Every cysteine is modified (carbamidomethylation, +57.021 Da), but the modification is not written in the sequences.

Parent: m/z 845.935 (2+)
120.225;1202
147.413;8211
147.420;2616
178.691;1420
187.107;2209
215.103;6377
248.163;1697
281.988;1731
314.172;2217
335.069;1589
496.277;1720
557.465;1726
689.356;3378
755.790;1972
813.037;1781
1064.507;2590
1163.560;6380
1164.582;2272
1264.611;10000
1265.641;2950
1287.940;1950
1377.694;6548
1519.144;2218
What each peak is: 248.163 y2; 1064.507 y11; 1163.560 y12; 1264.611 y13; 1377.694 y14; 689.356 y14^2; 215.103 b2; 314.172 b3; 187.107 a2
Candidate sequences:
1) DVVLTVQEGPAPAGSTK plus a sodium ion in place of a proton (+21.982 Da), site not determined (about even)
Measured neutral mass: 1689.855 Da

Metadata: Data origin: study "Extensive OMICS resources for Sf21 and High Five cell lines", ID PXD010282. The study covers Spodoptera frugiperda and Trichoplusia ni. Conditions of this sample: strain: High Five; material: cells; extract: tryptic peptides, high pH reversed-phase prefractionated; method: MaxQuant Andromeda peak list, HCD FTMS. The peptides come from proteins digested with trypsin. Fragment peaks have been charge-reduced to 1+ wherever their charge could be determined.